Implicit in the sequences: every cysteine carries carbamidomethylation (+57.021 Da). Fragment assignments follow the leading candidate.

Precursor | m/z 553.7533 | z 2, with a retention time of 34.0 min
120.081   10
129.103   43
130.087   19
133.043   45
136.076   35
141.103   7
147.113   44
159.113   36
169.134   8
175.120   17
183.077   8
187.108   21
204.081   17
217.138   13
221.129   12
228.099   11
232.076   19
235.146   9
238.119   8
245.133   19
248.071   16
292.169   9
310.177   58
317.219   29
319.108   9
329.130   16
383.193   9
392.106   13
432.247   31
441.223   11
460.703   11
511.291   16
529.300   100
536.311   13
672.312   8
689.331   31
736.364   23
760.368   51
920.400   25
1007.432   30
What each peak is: 129.103 [y1-H2O]; 130.087 [y1-NH3]; 133.043 [imm(C(cam))]; 147.113 [y1]; 159.113 [a2]; 187.108 [b2]; 204.081 [int. CA-CO]; 232.076 [int. CA]; 248.071 [int. SC]; 317.219 [y3]; 319.108 [int. SCA]; 329.130 [b3-H2O]; 383.193 [int. PN[Deamidated]GL]; 392.106 [int. CAC]; 432.247 [y4]; 460.703 [y8^2]; 529.300 [y5]; 689.331 [y6]; 760.368 [y7]; 920.400 [y8]; 1007.432 [y9]
Matches: {"VSCACPN[Deamidated]GLK": "99%"}
Calculated monoisotopic mass: 1105.4896 Da
Share of listed intensity explained: 68%
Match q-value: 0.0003
Precursor neutral mass: 1105.492 Da
Order not fixed by the main ion series: G8-L9

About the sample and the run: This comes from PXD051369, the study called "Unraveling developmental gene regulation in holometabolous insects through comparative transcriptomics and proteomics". Material from Bombyx mori was analysed. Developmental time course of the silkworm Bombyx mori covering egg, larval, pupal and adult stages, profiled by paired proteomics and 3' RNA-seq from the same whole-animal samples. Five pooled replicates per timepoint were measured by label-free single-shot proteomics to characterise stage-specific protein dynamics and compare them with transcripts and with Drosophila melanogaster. Sample details: material: whole animal; time: pupa, day 3 post-pupation; stage: pupa. Digestion: trypsin. Instrument: Orbitrap Exploris 480, HCD.